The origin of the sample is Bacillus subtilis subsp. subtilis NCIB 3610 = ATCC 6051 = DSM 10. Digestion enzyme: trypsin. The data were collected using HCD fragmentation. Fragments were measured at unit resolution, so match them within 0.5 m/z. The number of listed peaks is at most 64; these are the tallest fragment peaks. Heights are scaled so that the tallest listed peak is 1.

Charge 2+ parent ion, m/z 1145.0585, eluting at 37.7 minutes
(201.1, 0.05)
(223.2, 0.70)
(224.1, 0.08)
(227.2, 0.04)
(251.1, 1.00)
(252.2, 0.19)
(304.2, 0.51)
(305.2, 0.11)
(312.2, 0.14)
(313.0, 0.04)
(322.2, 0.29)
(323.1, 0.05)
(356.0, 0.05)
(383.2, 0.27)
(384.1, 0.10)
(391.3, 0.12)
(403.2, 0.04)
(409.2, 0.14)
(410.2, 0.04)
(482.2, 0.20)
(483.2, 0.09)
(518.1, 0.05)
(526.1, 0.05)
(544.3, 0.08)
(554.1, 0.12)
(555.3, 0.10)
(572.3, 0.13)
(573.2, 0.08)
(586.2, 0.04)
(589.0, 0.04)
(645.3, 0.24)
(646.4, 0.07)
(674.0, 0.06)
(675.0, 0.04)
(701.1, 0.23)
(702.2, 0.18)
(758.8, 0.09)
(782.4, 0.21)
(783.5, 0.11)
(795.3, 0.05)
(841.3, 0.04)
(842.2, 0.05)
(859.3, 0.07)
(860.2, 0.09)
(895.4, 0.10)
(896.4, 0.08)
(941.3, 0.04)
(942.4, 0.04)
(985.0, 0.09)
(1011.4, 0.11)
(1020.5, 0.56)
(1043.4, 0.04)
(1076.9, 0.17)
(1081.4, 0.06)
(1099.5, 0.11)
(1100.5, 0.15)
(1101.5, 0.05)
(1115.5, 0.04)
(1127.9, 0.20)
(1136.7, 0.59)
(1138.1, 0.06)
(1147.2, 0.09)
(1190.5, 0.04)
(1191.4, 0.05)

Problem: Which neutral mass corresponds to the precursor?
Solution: The expression (m/z − 1.00728) × 2 evaluates to 2288.102 Da.

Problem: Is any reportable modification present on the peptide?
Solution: Modifications to report: none.

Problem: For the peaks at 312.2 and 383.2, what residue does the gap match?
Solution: The spacing of 71.0 matches alanine (A), whose residue mass is 71.0.

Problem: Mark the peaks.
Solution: b2 at 251.1, a2 at 223.2, y18++ at 1020.5, b3-H2O at 304.2, b3 at 322.2, y3 at 383.2, y5 at 645.3, y6 at 782.4, y4 at 482.2, y2 at 312.2, b4 at 409.2, b5 at 572.3, b4-H2O at 391.3, b5-H2O at 554.1, y9 at 1099.5, y6 13C at 783.5, y7 or b16-H2O++ at 895.4, y4 13C at 483.2, a5 at 544.3, y5 13C at 646.4, b11 at 1190.5, b4 13C at 410.2, b8-H2O at 841.3, b9-H2O at 942.4

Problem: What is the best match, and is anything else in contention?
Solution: HLASYEGTTTEGFLHYVAHR (prob. 0.99)

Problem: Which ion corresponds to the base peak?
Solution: At m/z 251.1: b2, corresponding to the first 2 residues (HL), charge 1+.

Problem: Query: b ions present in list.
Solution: b2, b3, b4, b5 and b11.

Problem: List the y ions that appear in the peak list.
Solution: y2, y3, y4, y5, y6, y9 and y18.